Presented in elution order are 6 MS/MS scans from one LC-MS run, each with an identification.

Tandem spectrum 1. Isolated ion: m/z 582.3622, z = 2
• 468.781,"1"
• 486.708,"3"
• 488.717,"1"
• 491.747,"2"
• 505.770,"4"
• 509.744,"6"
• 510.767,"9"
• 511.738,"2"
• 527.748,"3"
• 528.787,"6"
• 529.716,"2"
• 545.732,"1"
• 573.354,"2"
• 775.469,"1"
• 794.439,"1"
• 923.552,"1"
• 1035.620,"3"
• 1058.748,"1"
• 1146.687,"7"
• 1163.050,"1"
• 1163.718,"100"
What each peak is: 1163.72: p; 1035.62: y8; 573.35: p-18^2; 794.44: y6; 775.47: b6
Top candidate: KLKEYLKNK
Match confidence: strong
Intensity explained: 67% | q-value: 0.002 | Observed mass: 1162.710 Da | Order taken from the database: L2-K3, E4-L6, K7-K9

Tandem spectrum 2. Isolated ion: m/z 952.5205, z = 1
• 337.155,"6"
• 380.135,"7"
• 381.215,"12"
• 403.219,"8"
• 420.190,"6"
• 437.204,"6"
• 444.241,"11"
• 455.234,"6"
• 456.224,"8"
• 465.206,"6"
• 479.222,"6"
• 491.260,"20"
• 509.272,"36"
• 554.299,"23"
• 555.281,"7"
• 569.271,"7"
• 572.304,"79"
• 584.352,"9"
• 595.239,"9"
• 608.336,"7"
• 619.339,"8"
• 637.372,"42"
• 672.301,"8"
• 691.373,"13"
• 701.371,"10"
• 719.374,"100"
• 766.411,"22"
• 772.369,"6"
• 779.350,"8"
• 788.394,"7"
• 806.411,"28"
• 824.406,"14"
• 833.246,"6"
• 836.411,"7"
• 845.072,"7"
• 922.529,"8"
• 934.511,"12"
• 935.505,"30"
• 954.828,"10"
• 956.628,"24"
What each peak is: 719.37: b6; 572.30: b5; 637.37: y5; 509.27: y4; 806.41: b7; 554.30: b5-18; 766.41: y6; 491.26: y4-18; 691.37: a6; 934.51: p-18; 381.22: y3; 444.24: b4; 701.37: b6-18; 555.28: b5-17; 788.39: b7-18; 836.41: y7-17
Top candidate: VSEKQFSK
Match confidence: very strong
Intensity explained: 66% | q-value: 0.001 | Observed mass: 951.513 Da | Order taken from the database: V1-S2

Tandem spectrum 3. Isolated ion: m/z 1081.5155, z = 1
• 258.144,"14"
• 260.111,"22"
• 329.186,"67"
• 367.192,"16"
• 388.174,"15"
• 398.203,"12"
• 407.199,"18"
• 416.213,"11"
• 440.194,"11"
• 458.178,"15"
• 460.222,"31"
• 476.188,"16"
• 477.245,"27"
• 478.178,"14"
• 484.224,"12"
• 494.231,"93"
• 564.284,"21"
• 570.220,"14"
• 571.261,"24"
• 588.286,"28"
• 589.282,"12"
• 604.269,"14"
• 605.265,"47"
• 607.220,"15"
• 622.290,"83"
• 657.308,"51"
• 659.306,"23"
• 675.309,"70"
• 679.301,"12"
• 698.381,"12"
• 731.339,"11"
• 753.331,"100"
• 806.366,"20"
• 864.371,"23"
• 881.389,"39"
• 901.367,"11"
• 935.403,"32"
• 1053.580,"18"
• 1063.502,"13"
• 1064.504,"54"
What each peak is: 753.33: y6; 494.23: y4; 622.29: y5; 675.31: b6; 329.19: b3; 657.31: b6-18; 605.27: y5-17; 881.39: y7; 935.40: b8; 460.22: b4; 588.29: b5; 571.26: b5-17; 864.37: y7-17; 260.11: internal QM; 806.37: b7; 407.20: y3; 476.19: internal QSME; 478.18: internal MQSM; 258.14: y2-18; 1063.50: p-18; 589.28: b5 iso1
Top candidate: SLQMQSMEK
Match confidence: very strong
Intensity explained: 72% | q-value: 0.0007 | Observed mass: 1080.508 Da | Order taken from the database: S1-L2

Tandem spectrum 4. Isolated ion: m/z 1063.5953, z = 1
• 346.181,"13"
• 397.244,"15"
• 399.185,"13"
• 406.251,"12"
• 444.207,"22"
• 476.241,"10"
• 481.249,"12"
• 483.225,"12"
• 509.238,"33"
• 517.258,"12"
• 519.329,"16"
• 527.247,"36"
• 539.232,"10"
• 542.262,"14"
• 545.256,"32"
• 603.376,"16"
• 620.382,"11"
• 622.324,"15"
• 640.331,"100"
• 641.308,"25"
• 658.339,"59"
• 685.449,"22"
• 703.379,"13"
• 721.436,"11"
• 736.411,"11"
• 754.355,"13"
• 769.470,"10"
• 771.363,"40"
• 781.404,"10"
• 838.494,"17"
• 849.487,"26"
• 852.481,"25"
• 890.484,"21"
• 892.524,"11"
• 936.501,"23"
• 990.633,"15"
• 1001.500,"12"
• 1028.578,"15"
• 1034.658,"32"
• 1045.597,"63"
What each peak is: 640.33: b6-18; 658.34: b6; 771.36: b7-18; 527.25: b5-18; 545.26: b5; 849.49: y7; 641.31: b6-17; 444.21: b4; 519.33: y4; 346.18: internal TLM; 517.26: a5; 406.25: y3; 721.44: y6; 620.38: y5
Top candidate: VDQTTLMKK
Match confidence: very strong
Intensity explained: 47% | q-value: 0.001 | Observed mass: 1062.588 Da | Order taken from the database: V1-D2, M7-K9

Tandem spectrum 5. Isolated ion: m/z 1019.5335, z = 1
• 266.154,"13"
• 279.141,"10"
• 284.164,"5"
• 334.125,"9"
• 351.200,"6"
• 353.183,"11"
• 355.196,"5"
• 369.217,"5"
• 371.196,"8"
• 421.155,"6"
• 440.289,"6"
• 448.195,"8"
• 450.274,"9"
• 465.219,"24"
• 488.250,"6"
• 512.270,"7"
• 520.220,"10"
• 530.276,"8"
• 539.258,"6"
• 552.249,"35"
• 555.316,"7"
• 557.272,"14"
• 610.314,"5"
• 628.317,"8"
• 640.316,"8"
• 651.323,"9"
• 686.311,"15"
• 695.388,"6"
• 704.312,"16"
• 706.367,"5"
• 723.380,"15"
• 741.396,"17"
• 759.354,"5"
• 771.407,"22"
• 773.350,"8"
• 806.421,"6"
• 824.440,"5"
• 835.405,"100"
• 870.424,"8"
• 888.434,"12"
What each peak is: 835.41: y7; 552.25: y4; 465.22: y3; 771.41: y7-64; 741.40: b7; 704.31: internal PSVSWM(+15.99); 723.38: b7-18; 557.27: internal PSVSW; 266.15: internal PSV-18; 888.43: b8; 520.22: internal VSWM(+15.99); 279.14: y2; 334.13: internal WM(+15.99); 450.27: b5-18; 651.32: y5; 870.42: b8-18; 371.20: internal PSVS; 555.32: b6; 421.16: internal SWM(+15.99); 488.25: y4-64; 824.44: b8-64; 284.16: internal PSV; 369.22: b4
Top candidate: ALPSVSWM(+15.99)L
Match confidence: very strong
Intensity explained: 75% | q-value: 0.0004 | Observed mass: 1018.526 Da | Order taken from the database: A1-L2, P3-S4

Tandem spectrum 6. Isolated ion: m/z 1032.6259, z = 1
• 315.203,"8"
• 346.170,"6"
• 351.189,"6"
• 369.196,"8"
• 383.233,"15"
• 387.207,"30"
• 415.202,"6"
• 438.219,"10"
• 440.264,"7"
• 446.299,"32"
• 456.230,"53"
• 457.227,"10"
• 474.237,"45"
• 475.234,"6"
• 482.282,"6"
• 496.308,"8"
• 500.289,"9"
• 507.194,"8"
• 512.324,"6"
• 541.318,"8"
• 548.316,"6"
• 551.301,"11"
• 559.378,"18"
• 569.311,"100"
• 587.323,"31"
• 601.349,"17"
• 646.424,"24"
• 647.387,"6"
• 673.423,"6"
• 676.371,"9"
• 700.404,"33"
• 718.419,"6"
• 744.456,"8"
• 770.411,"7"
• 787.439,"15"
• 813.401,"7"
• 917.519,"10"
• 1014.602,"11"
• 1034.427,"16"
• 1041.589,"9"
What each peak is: 569.31: b5-18; 456.23: b4-18; 474.24: b4; 700.40: b6; 446.30: y4; 587.32: b5; 387.21: b3; 646.42: y6; 559.38: y5; 787.44: b7; 1014.60: p-18; 457.23: b4-18 iso1; 500.29: internal LWSI; 315.20: y3-18; 475.23: b4 iso1
Top candidate: SLWSIISKV
Match confidence: very strong
Intensity explained: 67% | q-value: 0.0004 | Observed mass: 1031.619 Da | Order taken from the database: S1-W3, K8-V9

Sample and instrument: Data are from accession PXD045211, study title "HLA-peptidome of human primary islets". The biological source of the sample is Homo sapiens. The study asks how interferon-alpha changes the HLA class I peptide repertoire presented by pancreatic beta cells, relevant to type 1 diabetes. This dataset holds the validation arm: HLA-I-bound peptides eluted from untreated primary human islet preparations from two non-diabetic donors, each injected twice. Recorded for this sample: material: pancreatic islets; clinical group: non-diabetic donor; treatment: none (untreated); extract: HLA class I-bound peptides (W6/32 immunoprecipitation). Enzyme: none (no digestion step). The measurements were made on timsTOF SCP.